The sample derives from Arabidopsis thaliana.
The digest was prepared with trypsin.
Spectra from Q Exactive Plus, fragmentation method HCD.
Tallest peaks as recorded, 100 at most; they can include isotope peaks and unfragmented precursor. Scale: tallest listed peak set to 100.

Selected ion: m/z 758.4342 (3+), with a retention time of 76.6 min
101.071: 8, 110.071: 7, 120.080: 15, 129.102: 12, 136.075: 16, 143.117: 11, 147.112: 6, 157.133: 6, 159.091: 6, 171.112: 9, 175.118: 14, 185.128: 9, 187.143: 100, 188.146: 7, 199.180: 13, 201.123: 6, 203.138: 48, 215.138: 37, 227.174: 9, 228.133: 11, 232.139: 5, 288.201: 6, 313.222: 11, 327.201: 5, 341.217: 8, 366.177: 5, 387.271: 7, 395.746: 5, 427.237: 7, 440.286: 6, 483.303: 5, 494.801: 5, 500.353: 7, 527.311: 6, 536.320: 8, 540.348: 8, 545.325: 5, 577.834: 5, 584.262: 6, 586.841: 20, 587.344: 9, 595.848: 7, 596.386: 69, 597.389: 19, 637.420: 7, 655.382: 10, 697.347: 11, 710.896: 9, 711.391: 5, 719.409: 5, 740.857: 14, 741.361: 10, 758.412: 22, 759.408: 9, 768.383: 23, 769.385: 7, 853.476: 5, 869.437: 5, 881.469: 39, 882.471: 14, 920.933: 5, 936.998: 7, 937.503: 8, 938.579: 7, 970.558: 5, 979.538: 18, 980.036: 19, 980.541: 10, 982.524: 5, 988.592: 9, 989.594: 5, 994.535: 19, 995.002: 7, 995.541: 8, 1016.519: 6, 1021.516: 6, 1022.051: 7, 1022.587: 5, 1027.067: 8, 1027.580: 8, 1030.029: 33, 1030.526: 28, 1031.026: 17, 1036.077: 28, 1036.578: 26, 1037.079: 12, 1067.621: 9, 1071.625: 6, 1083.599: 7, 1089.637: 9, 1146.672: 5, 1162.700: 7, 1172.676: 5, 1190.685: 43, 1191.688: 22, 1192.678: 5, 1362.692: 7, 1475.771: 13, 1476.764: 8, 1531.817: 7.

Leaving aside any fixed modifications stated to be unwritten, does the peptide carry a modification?
Modified: yes (a diglycine remnant of ubiquitin on K16).

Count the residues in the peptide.
Residues: 21.

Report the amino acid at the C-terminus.
Alanine, written A.

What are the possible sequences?
LGGLVRPPPTTTPEDK[+114.0429]LALIA
P(correct): 0.99

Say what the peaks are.
143.117 a2, 171.112 b2, 185.128 y2-18, 203.138 y2, 228.133 b3, 313.222 a4, 327.201 internal GGLV, 341.217 b4, 395.746 b8(2+), 440.286 b5, 494.801 b10(2+), 536.320 b11-18(2+), 540.348 internal K[+114.0429]LAL, 545.325 b11(2+), 584.262 internal PEDK[+114.0429], 586.841 b12-18(2+), 587.344 b12-18(2+) M+1, 595.848 b12(2+), 596.386 b6, 597.389 b6 M+1, 697.347 internal PEDK[+114.0429]L, 768.383 internal PEDK[+114.0429]LA, 769.385 internal PEDK[+114.0429]LA M+1, 979.538 b18(2+), 980.036 b18(2+) M+1, 980.541 b18(2+) M+2, 988.592 b10, 989.594 b10 M+1, 1027.067 b19-18(2+), 1036.077 b19(2+), 1036.578 b19(2+) M+1, 1037.079 b19(2+) M+2, 1071.625 b11-18, 1083.599 y9, 1089.637 b11, 1172.676 b12-18, 1190.685 b12, 1191.688 b12 M+1, 1531.817 b15

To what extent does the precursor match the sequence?
Error +0.7 ppm vs. calculated m/z 758.4336.

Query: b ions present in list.
b2, b3, b4, b5, b6, b8, b10, b11, b12, b15, b18 and b19.

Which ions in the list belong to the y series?
y2 and y9.